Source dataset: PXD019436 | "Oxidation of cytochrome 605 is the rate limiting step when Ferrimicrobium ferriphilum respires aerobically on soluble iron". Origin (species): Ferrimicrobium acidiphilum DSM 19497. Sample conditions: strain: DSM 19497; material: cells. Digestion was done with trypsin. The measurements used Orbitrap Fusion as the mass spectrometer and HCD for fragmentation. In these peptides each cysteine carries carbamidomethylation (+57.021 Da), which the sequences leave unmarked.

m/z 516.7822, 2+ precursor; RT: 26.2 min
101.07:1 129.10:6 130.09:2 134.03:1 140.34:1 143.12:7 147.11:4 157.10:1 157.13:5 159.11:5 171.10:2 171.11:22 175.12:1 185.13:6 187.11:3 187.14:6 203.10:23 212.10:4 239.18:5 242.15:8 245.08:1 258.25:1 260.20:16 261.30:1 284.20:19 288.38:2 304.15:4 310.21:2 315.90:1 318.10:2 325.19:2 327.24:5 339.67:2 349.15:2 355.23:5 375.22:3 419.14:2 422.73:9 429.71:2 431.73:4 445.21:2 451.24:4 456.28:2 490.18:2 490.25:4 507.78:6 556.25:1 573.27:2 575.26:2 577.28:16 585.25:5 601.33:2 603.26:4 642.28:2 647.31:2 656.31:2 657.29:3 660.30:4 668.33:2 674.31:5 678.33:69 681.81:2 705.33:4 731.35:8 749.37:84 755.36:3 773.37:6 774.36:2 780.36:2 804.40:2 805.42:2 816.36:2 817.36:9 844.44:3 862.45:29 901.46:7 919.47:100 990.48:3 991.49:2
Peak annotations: 129.10 (y1-H2O); 130.09 (y1-NH3); 143.12 (a2); 147.11 (y1); 157.13 (int LA-CO); 171.11 (b2); 185.13 (int LA); 242.15 (int GLA); 260.20 (y2); 284.20 (b3); 318.10 (int SDD); 327.24 (a4); 339.67 (y6 2+); 355.23 (b4); 375.22 (y3); 419.14 (int TSDD); 422.73 (y8-H2O 2+); 431.73 (y8 2+); 451.24 (y9-H2O 2+); 490.25 (y4); 507.78 (precursor-H2O 2+); 577.28 (y5); 678.33 (y6); 731.35 (y7-H2O); 749.37 (y7); 755.36 (b8-H2O); 773.37 (b8); 844.44 (y8-H2O); 862.45 (y8); 901.46 (y9-H2O); 919.47 (y9)
Putative peptide: IGLATSDDIK
ID confidence: almost certain, 99%
Elemental formula: C44H77N11O17
Theoretical neutral mass: 1031.5499 Da
Matched intensity: 76%
Cleavages seen: 9 of 9
Protein match: DNA-directed RNA polymerase subunit beta' (rpoC, A0A0D8FX28)
Location: 12-21
Taxon: Ferrimicrobium acidiphilum
Measured neutral mass: 1031.550 Da
Order not shown by the fragments: none